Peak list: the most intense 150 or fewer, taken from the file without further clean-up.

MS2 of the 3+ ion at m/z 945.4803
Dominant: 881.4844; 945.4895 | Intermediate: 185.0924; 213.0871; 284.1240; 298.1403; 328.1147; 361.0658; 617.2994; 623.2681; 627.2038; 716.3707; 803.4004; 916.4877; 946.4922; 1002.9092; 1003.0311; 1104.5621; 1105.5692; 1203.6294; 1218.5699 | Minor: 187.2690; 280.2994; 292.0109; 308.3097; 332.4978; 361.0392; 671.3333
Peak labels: 284.12 internal PDA | 328.11 internal DPD | 617.30 y5 | 716.37 y6 | 803.40 y7 | 916.49 y8 | 1104.56 y10 | 1105.57 y10 M+1 | 1203.63 y11 | 1218.57 b11-NH3
Candidates, best first:
1) QLSQQHGLEVDPDALVSTLSVGEQQR, uncertain
Precursor neutral mass: 2833.419 Da

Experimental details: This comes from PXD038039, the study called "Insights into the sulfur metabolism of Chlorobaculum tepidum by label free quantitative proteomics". Sample: Chlorobaculum tepidum TLS. Experimental condition: material: whole cell lysate; time: 40 hours post incubation. The peptides come from proteins digested with trypsin. Dissociation method: HCD.